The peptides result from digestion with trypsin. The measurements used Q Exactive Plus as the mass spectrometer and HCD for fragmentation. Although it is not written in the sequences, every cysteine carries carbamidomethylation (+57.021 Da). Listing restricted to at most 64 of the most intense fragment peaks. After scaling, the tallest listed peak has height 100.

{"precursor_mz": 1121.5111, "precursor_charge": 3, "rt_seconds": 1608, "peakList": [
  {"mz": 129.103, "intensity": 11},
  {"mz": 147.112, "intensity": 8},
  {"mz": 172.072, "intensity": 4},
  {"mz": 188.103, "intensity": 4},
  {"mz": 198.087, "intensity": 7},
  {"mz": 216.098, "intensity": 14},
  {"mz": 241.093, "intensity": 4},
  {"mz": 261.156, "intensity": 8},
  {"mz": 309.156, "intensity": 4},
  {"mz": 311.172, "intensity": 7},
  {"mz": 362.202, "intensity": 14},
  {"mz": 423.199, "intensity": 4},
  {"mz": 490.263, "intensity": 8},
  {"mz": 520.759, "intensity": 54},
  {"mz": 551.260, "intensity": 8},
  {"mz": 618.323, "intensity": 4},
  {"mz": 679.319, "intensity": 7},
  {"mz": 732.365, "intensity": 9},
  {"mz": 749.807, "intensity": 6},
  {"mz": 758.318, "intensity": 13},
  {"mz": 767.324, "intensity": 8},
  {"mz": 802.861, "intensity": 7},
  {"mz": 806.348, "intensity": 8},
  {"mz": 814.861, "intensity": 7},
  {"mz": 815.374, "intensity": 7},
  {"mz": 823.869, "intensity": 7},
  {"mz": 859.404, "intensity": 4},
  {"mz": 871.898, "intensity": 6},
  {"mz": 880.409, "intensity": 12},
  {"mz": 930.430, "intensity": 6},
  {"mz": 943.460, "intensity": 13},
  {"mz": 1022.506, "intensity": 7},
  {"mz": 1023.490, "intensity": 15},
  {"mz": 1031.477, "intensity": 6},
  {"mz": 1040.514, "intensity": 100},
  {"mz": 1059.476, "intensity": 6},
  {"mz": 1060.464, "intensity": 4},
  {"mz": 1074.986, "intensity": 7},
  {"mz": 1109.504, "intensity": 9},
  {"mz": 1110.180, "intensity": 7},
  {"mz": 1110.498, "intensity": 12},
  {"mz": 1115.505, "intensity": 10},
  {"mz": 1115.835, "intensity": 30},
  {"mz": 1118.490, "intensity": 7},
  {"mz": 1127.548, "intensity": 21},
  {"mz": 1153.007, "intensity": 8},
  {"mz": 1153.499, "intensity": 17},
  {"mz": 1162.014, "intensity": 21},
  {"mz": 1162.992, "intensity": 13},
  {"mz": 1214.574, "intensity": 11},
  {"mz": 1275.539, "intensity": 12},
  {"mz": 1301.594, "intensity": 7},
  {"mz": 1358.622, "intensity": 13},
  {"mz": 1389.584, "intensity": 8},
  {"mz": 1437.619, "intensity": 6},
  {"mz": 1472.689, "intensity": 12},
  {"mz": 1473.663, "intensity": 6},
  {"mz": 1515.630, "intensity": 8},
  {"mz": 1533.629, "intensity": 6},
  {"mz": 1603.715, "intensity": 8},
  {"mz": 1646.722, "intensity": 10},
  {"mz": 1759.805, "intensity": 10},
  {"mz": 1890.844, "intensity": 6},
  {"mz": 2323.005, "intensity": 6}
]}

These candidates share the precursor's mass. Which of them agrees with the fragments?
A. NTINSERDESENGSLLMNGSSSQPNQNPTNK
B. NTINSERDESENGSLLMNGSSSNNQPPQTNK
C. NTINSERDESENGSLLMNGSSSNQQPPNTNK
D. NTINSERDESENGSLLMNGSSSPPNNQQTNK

The answer is D. The b and y ions that match come to 28 for A, 29 for B, 28 for C and 32 for D.

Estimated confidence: secure, 99%
Interpreted peaks:
y9 1040.514
y9++ 520.759
precursor-NH3+++ 1115.835
b22++ 1162.014
y10 1127.548
b22-NH3++ 1153.499
y9-NH3 1023.490
y3 362.202
b2 216.098
y13 1358.622
b14-H2O++ 758.318
y8 943.460
y14 1472.689
b11 1275.539
b16++ 880.409
y11 1214.574
y1-H2O 129.103
b15 1646.722
b16 1759.805
precursor-H2O+++ 1115.505
y6 732.365
b21-H2O++ 1109.504
y2 261.156
y15 1603.715
y4 490.263
y1 147.112
b12 1389.584
b14-H2O 1515.630
b22-H2O++ 1153.007
int PPNNQ 551.260
b14++ 767.324
b3-H2O 311.172
y12 1301.594
b15-H2O++ 814.861
b20++ 1074.986
b2-H2O 198.087
int PPNNQQ 679.319
b21++ 1118.490
b15++ 823.869
y9-H2O 1022.506
b8 930.430
b9 1059.476
b17 1890.844
b19++ 1031.477
b16-NH3++ 871.898
b14 1533.629
b22 2323.005
int NG 172.072
int PPNN 423.199
a2 188.103
int PPN 309.156
y5 618.323